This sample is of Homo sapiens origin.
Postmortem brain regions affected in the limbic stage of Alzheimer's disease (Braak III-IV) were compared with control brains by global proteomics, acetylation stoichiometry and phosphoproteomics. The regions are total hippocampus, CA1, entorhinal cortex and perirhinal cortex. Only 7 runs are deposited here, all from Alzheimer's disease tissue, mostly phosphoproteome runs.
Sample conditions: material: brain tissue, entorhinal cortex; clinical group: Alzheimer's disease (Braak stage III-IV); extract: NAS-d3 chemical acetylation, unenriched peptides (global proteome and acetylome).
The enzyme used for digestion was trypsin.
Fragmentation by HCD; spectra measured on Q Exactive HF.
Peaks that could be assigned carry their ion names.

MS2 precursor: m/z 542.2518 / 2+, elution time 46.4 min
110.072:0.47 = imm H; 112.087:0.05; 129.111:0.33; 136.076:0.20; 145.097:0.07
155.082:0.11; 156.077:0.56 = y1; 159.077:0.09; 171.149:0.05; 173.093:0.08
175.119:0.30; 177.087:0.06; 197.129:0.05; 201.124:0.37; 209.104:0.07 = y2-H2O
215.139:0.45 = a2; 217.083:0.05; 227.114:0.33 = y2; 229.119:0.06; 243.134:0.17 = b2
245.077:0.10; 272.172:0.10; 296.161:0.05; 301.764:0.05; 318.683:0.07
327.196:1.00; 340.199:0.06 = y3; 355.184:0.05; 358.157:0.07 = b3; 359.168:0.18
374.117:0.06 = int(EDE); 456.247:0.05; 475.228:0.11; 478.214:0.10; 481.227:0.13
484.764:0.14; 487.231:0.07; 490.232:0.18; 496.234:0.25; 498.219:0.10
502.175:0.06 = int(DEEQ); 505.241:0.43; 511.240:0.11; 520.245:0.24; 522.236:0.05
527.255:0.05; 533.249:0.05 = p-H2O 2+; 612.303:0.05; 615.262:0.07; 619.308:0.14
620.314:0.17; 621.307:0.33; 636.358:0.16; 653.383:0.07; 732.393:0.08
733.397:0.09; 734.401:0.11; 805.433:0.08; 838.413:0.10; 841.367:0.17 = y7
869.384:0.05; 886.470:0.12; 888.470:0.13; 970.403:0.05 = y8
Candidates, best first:
1. LEDEEQLAH 99%
Modifications: none | Mass error: +0.9 ppm | From protein: Synaptic vesicle glycoprotein 2B (SV2B, Q7L1I2) | Peptide ends: one end was not made by the enzyme